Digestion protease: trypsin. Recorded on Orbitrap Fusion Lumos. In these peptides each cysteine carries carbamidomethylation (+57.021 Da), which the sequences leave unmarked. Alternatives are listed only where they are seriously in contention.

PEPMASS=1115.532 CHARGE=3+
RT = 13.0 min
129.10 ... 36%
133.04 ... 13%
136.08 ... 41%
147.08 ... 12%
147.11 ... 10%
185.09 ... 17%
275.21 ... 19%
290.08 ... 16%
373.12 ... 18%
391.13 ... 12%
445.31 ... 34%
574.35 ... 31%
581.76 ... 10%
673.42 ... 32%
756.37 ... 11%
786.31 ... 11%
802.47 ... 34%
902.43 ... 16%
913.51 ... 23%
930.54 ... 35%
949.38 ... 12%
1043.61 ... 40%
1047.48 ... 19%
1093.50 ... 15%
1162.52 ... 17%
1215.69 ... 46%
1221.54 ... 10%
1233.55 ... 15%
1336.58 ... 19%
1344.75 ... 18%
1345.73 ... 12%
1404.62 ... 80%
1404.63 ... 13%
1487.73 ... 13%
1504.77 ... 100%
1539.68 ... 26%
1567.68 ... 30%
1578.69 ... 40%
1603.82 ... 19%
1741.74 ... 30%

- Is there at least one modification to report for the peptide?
  No.

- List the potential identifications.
  SSPSFSSLHYQDAGNYVCETALQEVEGLKK
Reliability: 99%

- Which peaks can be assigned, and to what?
  y1 147.11, y2 275.21, y4 445.31, y5 574.35, y6 673.42, y7 802.47, y9 1043.61, y11 1215.69, y12 1344.75, y13 1504.77, y14 1603.82, b10 1093.50, b11 1221.54, b12 1336.58, b15 1578.69, b16 1741.74, y1-H2O 129.10, y8-NH3 913.51, y13-NH3 1487.73, a2 147.08, internal SP 185.09, internal CE 290.08, internal CET-H2O 373.12, internal CET 391.13, C(cam) immonium 133.04, Y immonium 136.08

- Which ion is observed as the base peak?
  m/z 1504.77 is labelled y13, which refers to the last 13 residues (CETALQEVEGLKK), charge 1+.

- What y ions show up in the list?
  y1, y2, y4, y5, y6, y7, y9, y11, y12, y13 and y14.